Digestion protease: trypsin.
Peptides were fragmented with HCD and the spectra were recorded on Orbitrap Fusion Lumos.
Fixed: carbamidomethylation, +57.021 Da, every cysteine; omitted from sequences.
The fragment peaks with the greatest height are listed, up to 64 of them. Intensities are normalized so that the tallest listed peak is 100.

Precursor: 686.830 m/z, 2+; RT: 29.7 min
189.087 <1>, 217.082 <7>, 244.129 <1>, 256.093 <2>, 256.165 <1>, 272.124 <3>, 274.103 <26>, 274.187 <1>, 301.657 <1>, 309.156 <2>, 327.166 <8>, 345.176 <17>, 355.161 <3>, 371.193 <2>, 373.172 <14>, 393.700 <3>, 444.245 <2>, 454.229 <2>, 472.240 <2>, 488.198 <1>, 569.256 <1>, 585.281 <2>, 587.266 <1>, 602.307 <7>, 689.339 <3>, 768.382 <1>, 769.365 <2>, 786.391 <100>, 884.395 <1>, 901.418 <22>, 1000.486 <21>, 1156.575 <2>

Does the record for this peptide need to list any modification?
No, there is none to report.

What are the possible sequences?
1. TDGVVDPSPACVR, 99%

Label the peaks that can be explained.
189.087 a(2)
217.082 b(2)
256.093 b(3)-H2O
256.165 internal GVV
272.124 internal DGV
274.103 b(3)
274.187 y(2)
345.176 y(6)++
355.161 b(4)-H2O
371.193 internal DGVV
373.172 b(4)
393.700 y(7)++
444.245 a(5)
454.229 b(5)-H2O
472.240 b(5)
569.256 b(6)-H2O
585.281 y(5)-NH3
587.266 b(6)
602.307 y(5)
689.339 y(6)
768.382 y(7)-H2O
769.365 y(7)-NH3
786.391 y(7)
884.395 y(8)-NH3
901.418 y(8)
1000.486 y(9)
1156.575 y(11)